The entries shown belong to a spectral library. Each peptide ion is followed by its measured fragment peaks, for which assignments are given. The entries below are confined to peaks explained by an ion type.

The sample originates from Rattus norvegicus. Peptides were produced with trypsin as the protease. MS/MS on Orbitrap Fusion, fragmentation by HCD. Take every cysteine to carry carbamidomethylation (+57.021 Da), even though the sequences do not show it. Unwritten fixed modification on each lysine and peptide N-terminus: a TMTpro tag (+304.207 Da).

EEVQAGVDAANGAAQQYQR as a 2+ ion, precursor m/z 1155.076
136.076 ... 2 imm Y
175.119 ... 27 y1
200.103 ... 7 internal QA
215.103 ... 2 internal VD
257.124 ... 5 internal QQ
272.124 ... 3 internal GVD
286.151 ... 6 y2-NH3
292.129 ... 5 internal QY
303.178 ... 9 y2
305.214 ... 13 tag ion
314.145 ... 3 internal AANG
328.162 ... 5 internal AQQ
406.262 ... 19 a1
420.188 ... 2 internal QQY
434.257 ... 74 b1
466.240 ... 11 y3
535.304 ... 21 a2
563.299 ... 88 b2
577.272 ... 3 y4-NH3
594.299 ... 13 y4
634.373 ... 24 a3
662.368 ... 71 b3
705.330 ... 4 y5-NH3
722.357 ... 15 y5
762.432 ... 9 a4
776.368 ... 3 y6-NH3
790.426 ... 73 b4
793.395 ... 14 y6
833.469 ... 6 a5
861.463 ... 28 b5
864.433 ... 7 y7
904.425 ... 3 y8-NH3
918.485 ... 24 b6
921.453 ... 26 y8
989.558 ... 6 a7
1017.553 ... 13 b7
1018.471 ... 8 y9-NH3
1035.496 ... 15 y9
1106.534 ... 18 y10
1132.579 ... 37 b8
1146.069 ... 8 precursor-H2O 2+
1146.566 ... 24 precursor-NH3 2+
1160.543 ... 9 y11-NH3
1177.571 ... 100 y11
1203.618 ... 10 b9
1275.570 ... 5 y12-NH3
1292.598 ... 27 y12
1391.665 ... 5 y13
1448.687 ... 33 y14
1502.704 ... 3 y15-NH3
1516.766 ... 3 b13
1519.723 ... 29 y15
1587.801 ... 4 b14
1630.760 ... 8 y16-NH3
1647.786 ... 10 y16
1746.851 ... 12 y17
1875.890 ... 6 y18
Confidence: 0.99

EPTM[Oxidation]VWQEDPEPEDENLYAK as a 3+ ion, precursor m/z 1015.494
136.076 ... 9 imm Y
159.092 ... 32 imm W
199.108 ... 11 internal PT
213.087 ... 5 internal DP
227.103 ... 24 internal PE
245.077 ... 6 internal ED
305.215 ... 35 tag ion
315.145 ... 11 internal WQ
324.119 ... 7 internal EDP-H2O
342.130 ... 36 internal EDP
355.125 ... 6 internal QED-H2O
359.120 ... 8 internal DEN
373.135 ... 7 internal QED
406.262 ... 12 a1
434.257 ... 94 b1
445.211 ... 11 internal PTM[Oxidation]V
451.320 ... 100 y1
453.199 ... 7 internal PEPE
471.172 ... 31 internal EDPE
472.203 ... 7 internal DENL
522.357 ... 82 y2
559.216 ... 8 internal WQED
585.214 ... 18 internal PEDEN
604.363 ... 5 a3
614.347 ... 10 b3-H2O
632.358 ... 19 b3
685.420 ... 74 y3
691.859 ... 9 y9 2+
698.300 ... 16 internal PEDENL
715.394 ... 13 b4-CH4SO
779.393 ... 29 b4
798.504 ... 20 y4
814.462 ... 20 b5-CH4SO
850.465 ... 12 a5
878.461 ... 41 b5
912.547 ... 17 y5
1000.543 ... 5 b6-CH4SO
1041.587 ... 8 y6
1064.541 ... 15 b6
1156.615 ... 9 y7
1192.597 ... 7 b7
1372.669 ... 7 b9-CH4SO
1382.714 ... 13 y9
1436.666 ... 13 b9
1608.793 ... 6 y11
Confidence: 0.99